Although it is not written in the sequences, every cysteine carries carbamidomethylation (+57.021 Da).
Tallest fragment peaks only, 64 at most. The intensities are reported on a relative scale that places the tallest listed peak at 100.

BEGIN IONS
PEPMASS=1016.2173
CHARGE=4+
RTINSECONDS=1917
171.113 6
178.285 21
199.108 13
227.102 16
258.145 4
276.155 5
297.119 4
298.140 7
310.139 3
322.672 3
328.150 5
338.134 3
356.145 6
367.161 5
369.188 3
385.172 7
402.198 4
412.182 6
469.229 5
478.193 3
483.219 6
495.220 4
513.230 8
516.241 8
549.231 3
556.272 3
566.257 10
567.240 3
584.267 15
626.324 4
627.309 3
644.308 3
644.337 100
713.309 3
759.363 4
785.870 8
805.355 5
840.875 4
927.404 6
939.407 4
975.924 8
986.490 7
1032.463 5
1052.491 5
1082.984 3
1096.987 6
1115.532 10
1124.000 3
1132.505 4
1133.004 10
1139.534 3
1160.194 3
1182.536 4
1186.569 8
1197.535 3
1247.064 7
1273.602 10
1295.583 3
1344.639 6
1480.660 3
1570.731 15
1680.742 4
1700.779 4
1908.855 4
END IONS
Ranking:
1. TPEGQAPEEIIM[+15.9949]DQHEEIEAVEPEASAEQVDPRDEK (near certain)
Molecular formula: C169H265N45O69S
Mass error: +1.7 ppm
Bond coverage: 20 of 35
Protein: Protein GrpE (grpE, Q7ABI1)
Organism: Escherichia coli
Fragment ions:
644.337: y_5
227.102: int PE
1570.731: y_14
584.267: b_6
199.108: b_2
1133.004: b_20^2+ isotope
1115.532: y_9
1273.602: y_11
566.257: b_6-18
975.924: b_17^2+
785.870: y_14^2+
1186.569: y_10
513.230: b_5
385.172: b_4
298.140: int APE
986.490: y_8
1096.987: b_19^2+
356.145: int PEE
412.182: int PEGQ
171.113: a_2
483.219: int PEGQA
1344.639: y_12
367.161: b_4-18
1052.491: b_10
469.229: int PEEI
328.150: b_3
1032.463: b_18^2+
276.155: y_2
1132.505: b_20^2+
258.145: y_2-18
626.324: y_5-18
939.407: b_9
495.220: b_5-18
759.363: y_6
338.134: int PEE-18
567.240: b_6-17
556.272: a_6
1295.583: b_12-17
322.672: y_5^2+
1160.194: y_30^3+
1124.000: b_20-17^2+
369.188: int DPR
627.309: y_5-17
310.139: b_3-18

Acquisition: The sample is from Escherichia coli. Anti-FLAG pulldown with TEV elution; sulfo-SDA crosslinking (50-1000 µM) with UV stimulation at 365 nm; LysC/trypsin digestion; Superdex peptide SEC fractionation; nanoLC on 50 cm EASY-Spray C18; Orbitrap Fusion Lumos DDA with HCD; xiSEARCH. Recorded for this sample: run type: fraction series; strain: K12; material: affinity pull-down eluate from cell lysate; genotype: SPA-tagged yacL; treatment: anti-FLAG pull-down, bait YacL; extract: sulfo-SDA crosslinked tryptic peptides, peptide size exclusion fraction; fraction: SEC fraction 06. The peptides result from digestion with trypsin. MS/MS acquired on Orbitrap Fusion Lumos.